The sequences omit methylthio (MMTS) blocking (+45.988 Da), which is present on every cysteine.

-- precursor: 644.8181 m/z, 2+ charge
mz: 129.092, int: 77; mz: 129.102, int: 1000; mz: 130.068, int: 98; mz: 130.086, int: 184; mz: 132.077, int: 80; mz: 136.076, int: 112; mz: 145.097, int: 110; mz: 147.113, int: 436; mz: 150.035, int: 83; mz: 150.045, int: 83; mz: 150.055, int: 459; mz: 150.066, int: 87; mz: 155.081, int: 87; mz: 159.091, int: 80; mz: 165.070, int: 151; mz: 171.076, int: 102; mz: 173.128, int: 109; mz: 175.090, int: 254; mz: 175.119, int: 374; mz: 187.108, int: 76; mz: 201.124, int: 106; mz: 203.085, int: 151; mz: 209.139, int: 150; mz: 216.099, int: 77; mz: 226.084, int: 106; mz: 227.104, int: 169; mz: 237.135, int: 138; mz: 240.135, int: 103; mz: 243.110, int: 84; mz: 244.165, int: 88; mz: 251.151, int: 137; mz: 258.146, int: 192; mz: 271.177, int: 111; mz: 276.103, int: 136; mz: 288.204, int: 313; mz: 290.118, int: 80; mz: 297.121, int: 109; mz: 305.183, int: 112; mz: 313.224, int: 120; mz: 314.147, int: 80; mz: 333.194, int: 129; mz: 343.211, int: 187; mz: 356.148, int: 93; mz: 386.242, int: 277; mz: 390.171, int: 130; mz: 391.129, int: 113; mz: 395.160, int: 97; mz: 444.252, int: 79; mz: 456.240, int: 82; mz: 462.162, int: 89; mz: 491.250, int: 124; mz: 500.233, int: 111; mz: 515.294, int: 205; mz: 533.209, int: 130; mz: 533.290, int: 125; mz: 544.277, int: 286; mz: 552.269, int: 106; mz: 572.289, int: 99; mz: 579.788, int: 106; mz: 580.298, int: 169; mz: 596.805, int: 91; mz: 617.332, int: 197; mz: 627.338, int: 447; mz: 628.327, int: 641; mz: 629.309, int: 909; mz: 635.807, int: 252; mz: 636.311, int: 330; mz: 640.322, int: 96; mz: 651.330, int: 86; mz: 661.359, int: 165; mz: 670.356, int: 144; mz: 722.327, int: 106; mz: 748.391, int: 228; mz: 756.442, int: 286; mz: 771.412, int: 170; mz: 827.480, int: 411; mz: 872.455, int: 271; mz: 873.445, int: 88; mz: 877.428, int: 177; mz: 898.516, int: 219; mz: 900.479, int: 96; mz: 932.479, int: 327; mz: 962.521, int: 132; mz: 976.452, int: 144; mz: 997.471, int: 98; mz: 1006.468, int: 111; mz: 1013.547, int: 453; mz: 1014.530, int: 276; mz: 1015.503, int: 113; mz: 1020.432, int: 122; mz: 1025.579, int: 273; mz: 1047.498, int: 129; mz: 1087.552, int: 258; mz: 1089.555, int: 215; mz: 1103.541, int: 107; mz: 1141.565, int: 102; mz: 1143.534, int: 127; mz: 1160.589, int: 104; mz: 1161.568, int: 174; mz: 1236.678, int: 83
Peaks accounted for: {"y1+": 175.119, "y3+": 343.211, "y4+": 444.252, "y5+": 515.294, "y7+": 756.442, "y8+": 827.480, "y9+": 898.516, "y10+": 1013.547, "b2+": 276.103, "b3+": 391.129, "b4+": 462.162, "b5+": 533.209, "prec-H2O++": 635.807, "prec-NH3++": 636.311}
First choice: M(ox)QDAAIQATPAR
Assignment confidence: confident, 99%
PTMs: oxidation on M1 | Formula: C52H89N17O19S | Calculated mass: 1287.6241 Da | Precursor mass error: -1.9 ppm | Bond coverage: 8 of 11 | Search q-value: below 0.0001 | Order taken from the database: M1-Q2, I6-Q7, P10-A11

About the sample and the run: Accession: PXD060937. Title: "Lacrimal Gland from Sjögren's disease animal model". Source species: Mus musculus. Sample conditions: material: lacrimal gland; strain: BALB/c; health: healthy control; time: 38 weeks of age; extract: urea lysate, S-Trap tryptic digest. The digestion used trypsin. The mass spectrometer used was Orbitrap Fusion ETD, with HCD as the fragmentation method.